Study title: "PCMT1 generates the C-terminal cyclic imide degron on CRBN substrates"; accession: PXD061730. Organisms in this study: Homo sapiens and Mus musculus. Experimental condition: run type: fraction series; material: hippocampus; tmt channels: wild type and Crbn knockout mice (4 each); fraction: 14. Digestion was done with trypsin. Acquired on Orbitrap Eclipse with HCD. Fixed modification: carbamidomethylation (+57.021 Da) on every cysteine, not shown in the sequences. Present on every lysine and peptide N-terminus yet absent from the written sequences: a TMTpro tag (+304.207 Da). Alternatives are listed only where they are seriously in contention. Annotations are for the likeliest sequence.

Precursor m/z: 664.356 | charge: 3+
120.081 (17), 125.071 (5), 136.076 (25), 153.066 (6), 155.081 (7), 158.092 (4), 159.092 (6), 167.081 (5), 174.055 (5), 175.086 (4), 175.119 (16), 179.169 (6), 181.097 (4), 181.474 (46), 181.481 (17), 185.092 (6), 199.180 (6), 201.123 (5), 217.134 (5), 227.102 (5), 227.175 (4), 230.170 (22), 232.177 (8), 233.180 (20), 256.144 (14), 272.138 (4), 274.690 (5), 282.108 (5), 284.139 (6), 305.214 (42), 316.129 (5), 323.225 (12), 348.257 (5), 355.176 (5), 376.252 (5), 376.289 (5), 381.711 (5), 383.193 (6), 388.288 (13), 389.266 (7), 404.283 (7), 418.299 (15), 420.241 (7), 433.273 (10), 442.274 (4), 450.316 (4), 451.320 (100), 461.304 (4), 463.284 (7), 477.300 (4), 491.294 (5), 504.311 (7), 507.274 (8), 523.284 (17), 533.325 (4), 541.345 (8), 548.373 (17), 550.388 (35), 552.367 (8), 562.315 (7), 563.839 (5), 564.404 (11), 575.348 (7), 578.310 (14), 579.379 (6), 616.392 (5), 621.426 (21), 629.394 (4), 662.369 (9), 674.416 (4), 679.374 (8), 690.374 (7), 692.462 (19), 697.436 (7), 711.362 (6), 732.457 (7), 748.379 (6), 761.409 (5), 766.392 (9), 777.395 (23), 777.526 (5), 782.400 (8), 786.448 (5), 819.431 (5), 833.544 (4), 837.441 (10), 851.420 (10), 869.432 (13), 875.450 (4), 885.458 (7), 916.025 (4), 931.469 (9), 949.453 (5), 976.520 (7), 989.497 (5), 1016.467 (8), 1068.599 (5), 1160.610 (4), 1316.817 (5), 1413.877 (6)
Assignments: {"y1": 451.320, "y2": 550.388, "y3": 621.426, "y4": 692.462, "b1": 523.284, "b3": 711.362, "b4": 782.400, "b5": 869.432, "b6": 1016.467, "b5-H2O": 851.420, "int PWA": 355.176, "imm. W": 159.092, "intact tag": 305.214}
Putative peptide: W[Dioxidation]TSASM[Oxidation]PWAAVK
Conf.: 80%
Other contenders: none in contention